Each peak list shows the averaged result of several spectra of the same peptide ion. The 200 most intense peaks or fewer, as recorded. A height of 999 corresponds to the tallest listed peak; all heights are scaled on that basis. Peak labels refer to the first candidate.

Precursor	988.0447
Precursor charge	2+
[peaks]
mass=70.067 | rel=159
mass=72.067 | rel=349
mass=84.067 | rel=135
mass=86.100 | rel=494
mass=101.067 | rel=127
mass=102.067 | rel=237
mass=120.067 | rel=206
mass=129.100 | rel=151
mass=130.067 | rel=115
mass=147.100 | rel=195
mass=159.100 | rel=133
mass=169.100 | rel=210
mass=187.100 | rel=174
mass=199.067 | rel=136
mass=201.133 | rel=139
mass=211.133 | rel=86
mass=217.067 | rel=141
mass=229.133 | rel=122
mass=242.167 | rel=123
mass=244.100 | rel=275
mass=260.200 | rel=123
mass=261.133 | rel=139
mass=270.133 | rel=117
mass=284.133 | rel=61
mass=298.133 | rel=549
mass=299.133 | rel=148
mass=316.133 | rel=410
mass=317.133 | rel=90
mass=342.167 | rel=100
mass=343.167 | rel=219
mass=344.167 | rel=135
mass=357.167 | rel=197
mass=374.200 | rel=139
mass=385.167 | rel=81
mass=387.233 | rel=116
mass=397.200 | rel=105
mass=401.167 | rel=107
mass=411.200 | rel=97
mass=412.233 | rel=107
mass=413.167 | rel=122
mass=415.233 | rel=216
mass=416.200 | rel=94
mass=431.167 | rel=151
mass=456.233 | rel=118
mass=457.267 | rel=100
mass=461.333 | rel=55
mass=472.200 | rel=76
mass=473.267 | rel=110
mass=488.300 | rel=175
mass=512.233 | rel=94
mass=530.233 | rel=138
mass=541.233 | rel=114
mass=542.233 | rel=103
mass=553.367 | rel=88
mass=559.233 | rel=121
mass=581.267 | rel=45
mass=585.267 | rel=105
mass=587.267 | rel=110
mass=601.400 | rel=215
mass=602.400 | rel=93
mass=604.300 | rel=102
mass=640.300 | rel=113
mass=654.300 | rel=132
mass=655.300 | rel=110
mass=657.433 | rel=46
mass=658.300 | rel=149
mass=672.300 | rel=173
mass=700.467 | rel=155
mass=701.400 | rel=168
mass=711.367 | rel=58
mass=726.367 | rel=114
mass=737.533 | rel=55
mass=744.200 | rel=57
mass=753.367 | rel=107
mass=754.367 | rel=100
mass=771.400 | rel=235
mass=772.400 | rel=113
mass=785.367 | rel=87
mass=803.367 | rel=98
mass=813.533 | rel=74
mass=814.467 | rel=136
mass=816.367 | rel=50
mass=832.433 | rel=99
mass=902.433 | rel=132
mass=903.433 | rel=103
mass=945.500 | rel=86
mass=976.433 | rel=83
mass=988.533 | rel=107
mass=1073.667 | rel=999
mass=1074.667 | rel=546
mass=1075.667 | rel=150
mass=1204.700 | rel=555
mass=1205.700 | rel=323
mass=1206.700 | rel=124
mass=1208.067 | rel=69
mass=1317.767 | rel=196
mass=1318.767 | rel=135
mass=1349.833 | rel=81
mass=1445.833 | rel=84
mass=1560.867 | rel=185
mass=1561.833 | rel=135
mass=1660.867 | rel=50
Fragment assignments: 70.067 Imm-P; 129.100 y1-18; 169.100 b2-18; 260.200 y2; 298.133 b3-18; 299.133 b3-18 iso1; 343.167 int. VDQ; 397.200 b4-18; 415.233 b4; 472.200 int. EVDQ; 488.300 y4; 512.233 b5-18; 530.233 b5; 601.400 y5; 602.400 y5 iso1; 640.300 b6-18; 658.300 b6; 700.467 y6; 753.367 b7-18; 754.367 b7-18 iso1; 771.400 b7; 772.400 b7 iso1; 813.533 y7; 902.433 b8; 903.433 b8 iso1; 1073.667 y9; 1074.667 y9 iso1; 1075.667 y9 iso2; 1204.700 y10; 1205.700 y10 iso1; 1206.700 y10 iso2; 1317.767 y11; 1318.767 y11 iso1; 1445.833 y12; 1560.867 y13
Sequences that fit:
#1 VSEVDQLMPYLVLDILK [99%]
Mods: none; Formula: C91H151N19O27S; Bond coverage: 10 of 16

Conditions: The sample was prepared from Rattus norvegicus. MS/MS fragmentation: CID.